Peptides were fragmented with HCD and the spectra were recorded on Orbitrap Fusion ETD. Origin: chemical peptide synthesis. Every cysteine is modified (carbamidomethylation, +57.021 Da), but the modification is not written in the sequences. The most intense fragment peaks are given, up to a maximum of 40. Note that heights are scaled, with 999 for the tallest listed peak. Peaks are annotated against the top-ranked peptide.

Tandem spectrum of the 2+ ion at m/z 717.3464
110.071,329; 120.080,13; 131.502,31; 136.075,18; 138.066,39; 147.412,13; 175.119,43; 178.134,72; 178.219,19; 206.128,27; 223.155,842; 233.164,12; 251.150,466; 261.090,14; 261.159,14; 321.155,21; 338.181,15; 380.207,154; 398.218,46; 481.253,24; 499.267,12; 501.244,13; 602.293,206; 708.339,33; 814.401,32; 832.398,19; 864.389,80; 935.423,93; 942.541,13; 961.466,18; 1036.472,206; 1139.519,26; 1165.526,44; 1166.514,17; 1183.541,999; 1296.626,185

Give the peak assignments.
H immonium	110.071
F immonium	120.080
Y immonium	136.075
y1	175.119
a2	223.155
int. IF-CO	233.164
b2	251.150
int. IF	261.159
y2-NH3	321.155
y2	338.181
b3-H2O	380.207
b3	398.218
b4-H2O	481.253
b4	499.267
y3	501.244
y4	602.293
prec-H2O^2	708.339
b7	832.398
y6	864.389
y7	935.423
y8	1036.472
y9-H2O	1165.526
y9-NH3	1166.514
y9	1183.541
y10	1296.626

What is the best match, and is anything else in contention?
HIFTAFDTYYR
ID confidence: 0.99

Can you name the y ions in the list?
y1, y2, y3, y4, y6, y7, y8, y9 and y10.

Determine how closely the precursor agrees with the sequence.
Calculated m/z: 717.3461; error: +0.5 ppm.

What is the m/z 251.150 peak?
Ion b2 is the peak at m/z 251.150: the first 2 residues (HI), charge 1+.

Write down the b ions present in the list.
b2, b3, b4 and b7.